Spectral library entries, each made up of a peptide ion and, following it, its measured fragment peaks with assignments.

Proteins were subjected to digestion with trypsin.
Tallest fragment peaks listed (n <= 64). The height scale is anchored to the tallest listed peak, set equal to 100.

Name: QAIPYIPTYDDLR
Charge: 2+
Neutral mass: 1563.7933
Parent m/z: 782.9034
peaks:
110.071 (7)
120.081 (13)
129.100 (23)
136.076 (10) "imm. Y"
143.094 (5)
147.110 (9)
155.090 (6)
159.092 (12)
169.130 (11)
172.109 (12) "a2"
175.117 (8) "y1"
182.092 (12) "b2-H2O"
183.109 (5)
185.142 (5)
187.119 (8)
197.128 (5)
200.106 (30)
215.139 (5)
233.133 (10)
244.116 (8)
259.136 (5)
261.125 (20) "PY internal"
286.140 (4)
288.203 (15) "y2"
295.167 (8)
311.169 (11)
313.188 (25) "b3"
357.175 (8)
374.206 (6) "IPY internal"
399.218 (4)
403.229 (6) "y3"
443.226 (4)
457.244 (6)
513.331 (5)
645.339 (5)
663.345 (5)
673.332 (10)
705.400 (6)
711.372 (5)
719.344 (9)
737.355 (10)
760.352 (11)
792.425 (6)
862.409 (5)
879.423 (59) "y7"
893.470 (15)
908.447 (6)
992.505 (10) "y8"
1006.540 (6)
1033.575 (5)
1120.598 (14)
1124.517 (4)
1155.569 (10) "y9"
1235.602 (5) "y10-NH3"
1252.621 (100) "y10"
1277.743 (6)
1316.720 (4)
1353.698 (4)
1381.689 (6)
1509.723 (6)
1546.774 (5)
1590.888 (5)
1705.931 (7)
2018.049 (5)
Confidence: confident, 99%

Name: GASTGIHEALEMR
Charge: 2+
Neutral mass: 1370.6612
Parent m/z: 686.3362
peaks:
101.073 (9)
110.071 (17) "imm. H"
120.080 (4)
129.093 (28)
136.076 (7)
143.097 (5)
147.108 (10)
171.091 (11)
175.119 (11) "y1"
207.111 (6)
216.100 (5) "b3"
228.115 (6)
235.136 (7)
242.162 (4)
245.111 (14)
260.190 (8)
263.137 (4)
299.152 (6)
306.159 (21) "y2"
310.176 (14)
314.172 (4) "EAL internal"
327.200 (14)
338.144 (5) "HEA internal"
356.156 (5) "b5-H2O"
374.168 (5) "b5"
378.163 (12)
398.270 (5)
416.282 (6)
425.215 (13)
435.202 (4) "y3"
515.352 (6)
548.287 (5) "y4"
596.317 (4) "a7"
619.324 (22) "y5"
624.310 (7) "b7"
635.325 (4)
702.379 (15)
722.359 (14)
730.364 (4)
748.366 (36) "y6"
753.353 (5) "b8"
815.463 (7)
821.427 (5)
824.393 (5) "b9"
885.426 (100) "y7"
937.469 (5) "b10"
942.425 (4)
998.510 (10) "y8"
998.519 (4)
1013.466 (5)
1022.497 (4)
1043.574 (4)
1055.531 (35) "y9"
1066.515 (8) "b11"
1098.555 (8)
1126.548 (6)
1156.571 (8)
1156.578 (13) "y10"
1207.593 (7)
1225.601 (4) "y11-H2O"
1243.601 (5)
1243.612 (16) "y11"
1335.644 (10)
1353.661 (12)
Confidence: confident, 99%

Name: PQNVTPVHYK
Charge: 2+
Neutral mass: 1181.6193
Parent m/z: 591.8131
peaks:
110.071 (77) "imm. H"
115.086 (48)
120.079 (35)
129.100 (100)
130.075 (20)
136.075 (32) "imm. Y"
147.108 (39)
156.108 (11)
159.094 (10)
169.128 (15)
171.114 (13)
174.155 (31)
175.117 (13)
181.086 (8)
183.126 (9)
198.120 (34)
201.122 (19) "VT internal"
201.142 (15)
215.132 (8)
226.117 (77) "b2"
232.140 (12)
240.131 (21)
258.144 (22)
276.166 (12)
285.192 (16)
301.128 (17) "HY internal"
310.177 (30) "y2"
340.161 (38) "b3"
343.235 (12)
411.234 (10) "a4"
422.202 (10) "b4-NH3"
435.238 (11) "TPVH internal"
439.231 (16) "b4"
447.236 (50) "y3"
475.221 (12)
487.264 (13)
497.253 (9) "PVHY internal"
540.281 (13) "b5"
568.285 (11)
630.322 (29)
643.356 (78) "y5"
648.348 (13)
667.369 (14)
697.313 (53)
719.374 (12) "b7-NH3"
736.397 (18) "b7"
744.405 (56) "y6"
800.426 (23)
811.403 (55)
842.487 (30)
873.458 (13) "b8"
923.469 (9)
939.519 (24)
939.556 (23)
957.516 (82) "y8"
981.507 (48)
1050.476 (9)
1050.525 (9)
1067.553 (24)
1068.542 (89) "y9-NH3"
1085.580 (14) "y9"
1096.537 (10)
1147.592 (18)
1165.602 (11)
Confidence: confident, 99%

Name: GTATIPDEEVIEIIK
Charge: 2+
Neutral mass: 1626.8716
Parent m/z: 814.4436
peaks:
110.071 (27)
120.081 (9)
129.100 (19)
136.076 (5)
147.109 (7)
159.084 (7)
169.120 (3)
174.159 (10)
185.125 (5)
187.132 (5)
199.139 (4)
201.109 (4)
207.089 (10)
212.106 (10) "b3-H2O"
224.115 (4)
230.109 (8)
235.085 (7)
244.138 (3)
252.109 (33)
258.128 (3)
268.155 (3)
272.149 (3)
281.148 (4)
286.139 (4)
295.141 (6)
313.151 (33) "b4-H2O"
325.197 (4)
331.161 (13) "b4"
342.163 (5)
349.171 (5)
381.213 (4)
398.239 (7)
408.225 (9)
416.250 (4)
426.235 (13) "b5-H2O"
462.253 (4)
471.185 (9)
502.324 (4) "y4"
570.240 (13) "PDEEV internal"
615.414 (5) "y5"
675.366 (4)
683.327 (11) "PDEEVI internal"
714.438 (4)
743.397 (15)
778.398 (3)
791.409 (3)
794.371 (3)
796.412 (5)
812.367 (24)
913.522 (6)
925.453 (19)
938.475 (6)
972.561 (7) "y8"
1025.629 (3)
1038.545 (6)
1051.552 (8)
1087.583 (5) "y9"
1164.632 (8)
1184.643 (100) "y10"
1297.729 (4) "y11"
1374.773 (25)
1377.802 (3)
1405.756 (5)
1608.868 (4)
Confidence: confident, 99%

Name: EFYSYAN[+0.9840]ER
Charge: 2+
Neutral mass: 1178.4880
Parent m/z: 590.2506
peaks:
102.055 (14) "a1"
120.081 (39) "imm. F"
127.079 (4)
129.099 (36)
130.073 (8)
136.076 (100) "imm. Y"
147.107 (11)
159.090 (5)
169.100 (4)
171.131 (14)
175.118 (19) "y1"
183.135 (8)
197.128 (3)
199.146 (17)
201.114 (5)
213.114 (3)
217.099 (9)
219.134 (16)
223.108 (12)
231.113 (24)
231.131 (3)
233.132 (13)
235.108 (4) "YA internal"
242.170 (3)
244.143 (9)
249.124 (54) "a2"
251.098 (8)
259.115 (8)
266.124 (3)
277.117 (16) "b2"
285.207 (3)
304.162 (58) "y2"
314.171 (6)
315.161 (3)
327.204 (3)
351.206 (5)
373.190 (5)
414.211 (4)
419.189 (10) "y3"
422.167 (3) "b3-H2O"
490.223 (23) "y4"
509.204 (3) "b4-H2O"
567.343 (5)
572.280 (10)
584.278 (3)
636.275 (7)
653.289 (32) "y5"
662.350 (4)
682.362 (7)
719.348 (9)
722.308 (5) "y6-H2O"
740.322 (72) "y6"
753.399 (12)
783.342 (8)
852.456 (5)
883.413 (3)
885.370 (5) "y7-H2O"
903.385 (55) "y7"
909.491 (5)
918.458 (6)
980.524 (11)
1050.457 (3) "y8"
1542.763 (4)
1671.840 (4)
Confidence: confident, 99%

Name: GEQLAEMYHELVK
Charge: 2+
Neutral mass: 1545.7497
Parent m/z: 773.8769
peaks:
101.071 (53) "imm. Q"
110.071 (15) "imm. H"
120.080 (8)
132.080 (7)
141.067 (11)
147.110 (27)
159.084 (42)
170.064 (12)
185.124 (6)
187.074 (39)
201.101 (7)
204.098 (6)
214.151 (11)
233.129 (8)
240.103 (6)
242.149 (8) "QL internal"
246.180 (11) "y2"
255.149 (16)
258.111 (10) "EQ internal"
259.145 (27)
261.121 (8)
267.111 (10) "HE internal"
272.176 (25)
297.120 (6) "b3-H2O"
315.130 (61) "b3"
400.220 (6) "a4"
428.214 (11) "b4"
430.168 (6)
432.169 (9) "MYH internal"
479.258 (9) "HELV internal"
488.310 (14) "y4"
499.251 (6) "b5"
543.262 (7)
561.211 (20) "EMYH internal"
625.367 (26) "y5"
628.289 (7) "b6"
632.252 (5)
642.325 (10)
646.300 (7)
674.296 (21)
690.256 (11)
717.525 (8)
745.357 (9)
759.380 (8)
761.290 (21)
788.430 (29) "y6"
803.342 (12)
874.377 (33)
879.422 (26)
902.406 (12)
919.471 (34) "y7"
973.443 (22)
987.458 (9)
1030.501 (10) "y8-H2O"
1048.514 (54) "y8"
1086.526 (10)
1119.551 (100) "y9"
1188.499 (9) "b10"
1232.635 (40) "y10"
1301.587 (8) "b11"
1342.681 (25) "y11-H2O"
1343.667 (7) "y11-NH3"
1360.682 (6) "y11"
1633.789 (7)
Confidence: fairly confident, 90%